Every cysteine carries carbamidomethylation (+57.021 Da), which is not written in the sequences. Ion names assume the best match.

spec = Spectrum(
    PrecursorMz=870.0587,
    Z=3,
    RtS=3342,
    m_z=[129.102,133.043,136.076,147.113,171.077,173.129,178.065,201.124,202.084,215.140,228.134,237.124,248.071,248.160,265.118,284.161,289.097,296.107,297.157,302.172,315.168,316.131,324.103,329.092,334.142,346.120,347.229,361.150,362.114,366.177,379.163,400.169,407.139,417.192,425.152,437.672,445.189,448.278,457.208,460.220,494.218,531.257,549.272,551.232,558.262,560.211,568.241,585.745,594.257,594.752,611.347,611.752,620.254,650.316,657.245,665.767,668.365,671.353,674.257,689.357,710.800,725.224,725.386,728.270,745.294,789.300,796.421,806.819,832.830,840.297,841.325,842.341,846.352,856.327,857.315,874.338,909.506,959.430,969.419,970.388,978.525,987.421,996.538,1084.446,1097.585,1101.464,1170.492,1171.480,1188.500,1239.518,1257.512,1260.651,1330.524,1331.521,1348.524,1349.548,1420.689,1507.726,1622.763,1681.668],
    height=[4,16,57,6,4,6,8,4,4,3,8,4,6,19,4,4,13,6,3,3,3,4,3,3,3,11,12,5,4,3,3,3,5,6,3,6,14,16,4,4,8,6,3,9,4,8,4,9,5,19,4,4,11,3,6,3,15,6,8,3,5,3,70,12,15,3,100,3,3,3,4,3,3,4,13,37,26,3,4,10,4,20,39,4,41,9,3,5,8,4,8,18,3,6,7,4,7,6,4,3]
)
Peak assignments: 147.113 y1 +K | 248.160 y2 +T | 347.229 y3 +V | 448.278 y4 +T | 611.347 y5 +Y | 668.365 y6 +G | 725.386 y7 +G | 796.421 y8 +A | 909.506 y9 +I | 996.538 y10 +S | 1097.585 y11 +T | 1260.651 y12 +Y | 1420.689 y13 +C | 1507.726 y14 +S | 289.097 b2 +CQ | 346.120 b3 +G | 445.189 b4 +V | 560.211 b5 +D | 674.257 b6 +N | 745.294 b7 +A | 874.338 b8 +E | 987.421 b9 +L | 1101.464 b10 +N | 1188.500 b11 +S | 1348.524 b12 +C | 129.102 y1-H2O | 978.525 y10-H2O | 329.092 b3-NH3 | 728.270 b7-NH3 | 856.327 b8-H2O | 857.315 b8-NH3 | 969.419 b9-H2O | 970.388 b9-NH3 | 1084.446 b10-NH3 | 1170.492 b11-H2O | 1171.480 b11-NH3 | 1330.524 b12-H2O | 1681.668 b15-H2O | 133.043 a1 | 417.192 a4 | 959.430 a9 | 173.129 internal SI-CO | 201.124 internal SI | 202.084 internal NS | 228.134 internal LN | 237.124 internal YT-CO | 248.071 internal SC | 265.118 internal YT | 284.161 internal TSI-H2O | 296.107 internal CY-CO | 297.157 internal LNS-H2O | 302.172 internal TSI | 315.168 internal LNS | 324.103 internal CY | 362.114 internal NSC | 379.163 internal GGYT | 407.139 internal CYT-H2O | 425.152 internal CYT | 136.076 imm(Y)
ID: CQGVDNAELNSCYTSIAGGYTVTK (99%)
Formula: C108H170N30O41S2; Monoisotopic mass: 2607.1581 Da; Precursor error: -1.5 ppm; Matched intensity: 79%; Backbone bonds with an ion: 22 of 23; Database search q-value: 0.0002; From protein: Inactive AA13 family lytic polysaccharide monooxygenase (AA13, Q2U8Y3); Species: Aspergillus oryzae

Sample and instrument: Species listed for the study: Lathyrus oleraceus and Aspergillus oryzae RIB40. Sample conditions: material: aqueous extract of colonized pea; time: 7 days; medium: whole yellow pea (solid-state fermentation). Enzyme: trypsin. Recorded on Orbitrap Exploris 480.